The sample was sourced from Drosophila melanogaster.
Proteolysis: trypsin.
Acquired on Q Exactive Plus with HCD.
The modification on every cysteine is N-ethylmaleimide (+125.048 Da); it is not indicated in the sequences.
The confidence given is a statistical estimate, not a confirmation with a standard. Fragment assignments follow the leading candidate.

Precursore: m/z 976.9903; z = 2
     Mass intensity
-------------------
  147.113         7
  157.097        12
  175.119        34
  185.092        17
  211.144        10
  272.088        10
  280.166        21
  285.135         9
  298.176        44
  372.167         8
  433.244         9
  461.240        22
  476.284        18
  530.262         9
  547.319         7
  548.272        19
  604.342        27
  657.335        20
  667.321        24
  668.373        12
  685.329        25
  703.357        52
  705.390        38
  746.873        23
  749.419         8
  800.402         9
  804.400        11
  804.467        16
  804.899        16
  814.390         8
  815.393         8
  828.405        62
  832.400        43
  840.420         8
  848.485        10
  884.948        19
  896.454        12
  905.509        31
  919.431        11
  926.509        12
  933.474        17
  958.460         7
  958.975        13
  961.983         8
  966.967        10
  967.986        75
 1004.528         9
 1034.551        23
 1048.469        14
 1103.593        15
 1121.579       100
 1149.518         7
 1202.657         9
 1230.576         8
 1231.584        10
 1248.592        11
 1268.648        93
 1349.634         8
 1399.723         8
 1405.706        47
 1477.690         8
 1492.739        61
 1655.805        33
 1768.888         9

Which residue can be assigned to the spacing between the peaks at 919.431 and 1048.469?
gap=129.038; residue=glutamate (E); residue mass=129.043

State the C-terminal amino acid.
R (arginine).

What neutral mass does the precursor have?
1951.966 Da. Working: subtract the proton mass 1.00728 from the m/z, then multiply by 2.

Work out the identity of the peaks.
175.119 -> y1 +R, 476.284 -> y4 +STI, 547.319 -> y5 +A, 604.342 -> y6 +G, 705.390 -> y7 +T, 905.509 -> y9 +TV, 1034.551 -> y10 +E, 1121.579 -> y11 +S, 1268.648 -> y12 +F, 1405.706 -> y13 +H, 703.357 -> y13(2+), 1492.739 -> y14 +S, 746.873 -> y14(2+), 1655.805 -> y15 +Y, 828.405 -> y15(2+), 1768.888 -> y16 +I, 884.948 -> y16(2+), 933.474 -> y17(2+) +P, 185.092 -> b2 +SP, 298.176 -> b3 +I, 461.240 -> b4 +Y, 548.272 -> b5 +S, 685.329 -> b6 +H, 832.400 -> b7 +F, 919.431 -> b8 +S, 1048.469 -> b9 +E, 1149.518 -> b10 +T, 1248.592 -> b11 +V, 1349.634 -> b12 +T, 1477.690 -> b14 +GA, 280.166 -> b3-18, 530.262 -> b5-18, 667.321 -> b6-18, 814.390 -> b7-18, 1230.576 -> b11-18, 157.097 -> a2, 433.244 -> a4, 657.335 -> a6, 804.400 -> a7, 967.986 -> p-18(2+), 211.144 -> int. PI, 285.135 -> int. HF, 372.167 -> int. SHF, 815.393 -> b7-18 iso1, 1231.584 -> b11-18 iso1

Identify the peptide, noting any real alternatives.
SPIYSHFSETVTGASTIR
Confidence in the match: high
Not ruled out: none

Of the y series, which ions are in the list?
y1, y4, y5, y6, y7, y9, y10, y11, y12, y13, y14, y15, y16 and y17.

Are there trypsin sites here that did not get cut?
No site was missed.

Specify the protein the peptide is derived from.
ABC-type glutathione-S-conjugate transporter (MRP, Q7KTC0), residues 1166 to 1183.

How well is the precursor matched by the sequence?
Theory gives m/z 976.9893; the error is then +1.1 ppm.